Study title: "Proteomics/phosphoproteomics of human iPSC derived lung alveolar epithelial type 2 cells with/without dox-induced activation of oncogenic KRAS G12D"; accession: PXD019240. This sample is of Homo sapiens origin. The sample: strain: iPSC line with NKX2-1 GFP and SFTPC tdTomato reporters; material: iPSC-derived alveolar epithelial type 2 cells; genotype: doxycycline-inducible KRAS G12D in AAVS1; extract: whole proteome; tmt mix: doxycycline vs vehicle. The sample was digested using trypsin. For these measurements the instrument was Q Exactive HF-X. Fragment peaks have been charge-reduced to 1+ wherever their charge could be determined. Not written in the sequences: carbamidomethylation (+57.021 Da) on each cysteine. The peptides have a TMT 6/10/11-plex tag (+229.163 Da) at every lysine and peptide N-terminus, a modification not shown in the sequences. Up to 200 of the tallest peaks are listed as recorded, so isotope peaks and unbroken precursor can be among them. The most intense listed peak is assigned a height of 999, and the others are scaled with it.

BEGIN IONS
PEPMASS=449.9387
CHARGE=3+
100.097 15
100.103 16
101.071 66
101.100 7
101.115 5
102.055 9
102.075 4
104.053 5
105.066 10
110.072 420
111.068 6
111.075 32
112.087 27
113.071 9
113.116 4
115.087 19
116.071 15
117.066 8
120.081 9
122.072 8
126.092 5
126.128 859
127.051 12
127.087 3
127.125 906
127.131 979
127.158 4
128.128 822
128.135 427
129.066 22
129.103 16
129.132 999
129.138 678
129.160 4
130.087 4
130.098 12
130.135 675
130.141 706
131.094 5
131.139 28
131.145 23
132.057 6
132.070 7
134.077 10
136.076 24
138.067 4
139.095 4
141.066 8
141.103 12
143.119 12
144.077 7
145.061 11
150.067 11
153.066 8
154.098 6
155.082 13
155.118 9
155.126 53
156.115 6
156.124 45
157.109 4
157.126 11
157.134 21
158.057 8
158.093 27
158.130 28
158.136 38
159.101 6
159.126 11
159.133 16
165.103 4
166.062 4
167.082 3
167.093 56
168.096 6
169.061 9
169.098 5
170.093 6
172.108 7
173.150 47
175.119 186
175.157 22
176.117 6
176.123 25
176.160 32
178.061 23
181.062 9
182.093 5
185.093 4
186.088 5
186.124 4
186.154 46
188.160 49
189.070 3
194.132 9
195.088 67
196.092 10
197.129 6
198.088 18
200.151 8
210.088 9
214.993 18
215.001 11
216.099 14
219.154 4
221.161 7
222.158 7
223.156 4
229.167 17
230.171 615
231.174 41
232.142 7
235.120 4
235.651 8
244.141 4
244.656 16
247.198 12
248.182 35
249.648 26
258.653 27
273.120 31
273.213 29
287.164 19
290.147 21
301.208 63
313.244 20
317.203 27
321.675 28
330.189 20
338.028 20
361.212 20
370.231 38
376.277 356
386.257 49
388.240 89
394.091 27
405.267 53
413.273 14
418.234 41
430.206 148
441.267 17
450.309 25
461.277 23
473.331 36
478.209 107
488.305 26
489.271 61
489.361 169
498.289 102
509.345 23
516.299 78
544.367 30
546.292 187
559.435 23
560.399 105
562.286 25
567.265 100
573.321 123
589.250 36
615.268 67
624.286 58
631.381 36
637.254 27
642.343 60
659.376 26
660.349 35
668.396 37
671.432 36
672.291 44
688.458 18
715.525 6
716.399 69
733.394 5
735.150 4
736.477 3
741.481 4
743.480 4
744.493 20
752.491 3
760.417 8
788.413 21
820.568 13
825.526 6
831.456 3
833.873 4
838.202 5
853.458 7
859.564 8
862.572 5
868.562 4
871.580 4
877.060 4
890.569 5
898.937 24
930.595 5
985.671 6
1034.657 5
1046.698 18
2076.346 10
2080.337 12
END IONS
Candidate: ASQGSQALK (99%)
Modified residues: only the fixed ones
Share of listed intensity explained: 71%
Bond coverage: 8 of 8
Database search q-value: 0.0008
Precursor neutral mass: 1346.794 Da
Residues whose order the peaks leave open: none
Assignments: y1 376.277 | y2 489.361 | y3 560.399 | y4 688.458 | b1 301.208 | b2 388.240 | b3 516.299 | b4 573.321 | b5 660.349 | b6 788.413 | y4-NH3 671.432 | b2-H2O 370.231 | b3-H2O 498.289 | b5-H2O 642.343 | a1 273.213 | a3 488.305 | a6 760.417 | SQG internal 273.120 | imm. Q 101.071 | intact tag 230.171 | reporter 126.128 | reporter 127.125 | reporter 127.131 | reporter 128.128 | reporter 128.135 | reporter 129.132 | reporter 129.138 | reporter 130.135 | reporter 130.141 | reporter 131.139 | reporter 131.145 | intact tag iso1 231.174